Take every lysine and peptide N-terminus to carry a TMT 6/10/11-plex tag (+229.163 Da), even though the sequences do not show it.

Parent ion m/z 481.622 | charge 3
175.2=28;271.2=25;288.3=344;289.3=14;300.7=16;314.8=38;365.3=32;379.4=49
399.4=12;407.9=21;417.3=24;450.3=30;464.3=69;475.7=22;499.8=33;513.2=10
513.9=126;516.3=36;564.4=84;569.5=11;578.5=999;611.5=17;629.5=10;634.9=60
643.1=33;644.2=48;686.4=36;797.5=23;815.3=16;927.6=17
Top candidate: TLQNQLVELR, 99%
Chemical formula: C60[13C]4H112N17[15N]O19 | Explained intensity: 83% | From protein: Microtubule-actin cross-linking factor 1, isoforms 1/2/3/4 (Macf1, Q9QXZ0) | Protein positions: 4836-4845 | Order not fixed by the main ion series: T1-N4
Annotated peaks: {"578.5": "b8++", "288.3": "y2", "513.9": "b7++", "464.3": "b6++", "634.9": "b9++", "379.4": "y6++", "516.3": "y4", "686.4": "b4", "175.2": "y1", "271.2": "y2-NH3", "417.3": "y3", "797.5": "b5-NH3", "475.7": "prec-H2O+++", "407.9": "b5++", "927.6": "b6", "629.5": "y5"}

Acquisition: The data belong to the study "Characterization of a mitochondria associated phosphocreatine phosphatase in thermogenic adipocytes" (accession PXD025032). Origin (species): Mus musculus. The digesting enzyme was trypsin. Instrument and fragmentation method: Orbitrap Fusion Lumos, CID. Fragments were measured at unit resolution, so match them within 0.5 m/z.